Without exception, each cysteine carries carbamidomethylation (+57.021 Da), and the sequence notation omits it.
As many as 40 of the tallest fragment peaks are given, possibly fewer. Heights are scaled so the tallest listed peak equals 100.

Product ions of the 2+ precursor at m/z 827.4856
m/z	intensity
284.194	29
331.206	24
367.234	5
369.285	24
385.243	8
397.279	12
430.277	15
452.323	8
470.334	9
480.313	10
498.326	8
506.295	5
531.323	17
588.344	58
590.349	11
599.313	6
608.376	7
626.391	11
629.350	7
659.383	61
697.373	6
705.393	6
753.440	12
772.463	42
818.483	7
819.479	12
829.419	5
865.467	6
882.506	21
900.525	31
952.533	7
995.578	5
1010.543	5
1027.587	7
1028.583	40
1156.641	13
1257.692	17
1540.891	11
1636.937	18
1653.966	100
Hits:
1) LLGLTQQQLAGTVGVR: 0.99
Mods: none
Elemental formula: C72H128N22O22
Monoisotopic mass: 1652.9574 Da
Backbone bonds with an ion: 12 of 15
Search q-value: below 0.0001
Protein: Transcriptional regulator of stalk biogenesis staR (staR, A0A0H3C9J9)
Residues: 22-37
Neutral mass: 1652.957 Da
Residues whose order the peaks leave open: L2-G3, G14-R16
Peaks accounted for:
| m/z | ion |
|---|---|
| 1653.97 | p |
| 659.38 | y(7) |
| 588.34 | y(6) |
| 772.46 | y(8) |
| 1028.58 | y(10) |
| 900.53 | y(9) |
| 284.19 | b(3) |
| 369.29 | a(4) |
| 331.21 | y(3) |
| 882.51 | b(8) |
| 1257.69 | y(12) |
| 531.32 | y(5) |
| 430.28 | y(4) |
| 1156.64 | y(11) |
| 397.28 | b(4) |
| 626.39 | b(6) |
| 1540.89 | y(15) |
| 480.31 | b(5)-H2O |
| 470.33 | a(5) |
| 498.33 | b(5) |
| 385.24 | int(LGLT) |
| 608.38 | b(6)-H2O |
| 818.48 | p-H2O(2+) |
| 629.35 | y(12)(2+) |
| 705.39 | y(14)-H2O(2+) |
| 865.47 | b(8)-NH3 |
| 995.58 | b(9) |

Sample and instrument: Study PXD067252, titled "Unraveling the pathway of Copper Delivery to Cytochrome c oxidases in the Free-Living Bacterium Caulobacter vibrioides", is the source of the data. This one is from Caulobacter vibrioides NA1000. Conditions of this sample: strain: NA1000; material: whole cells. Proteolysis was carried out with trypsin. The instrument in this experiment was timsTOF Pro.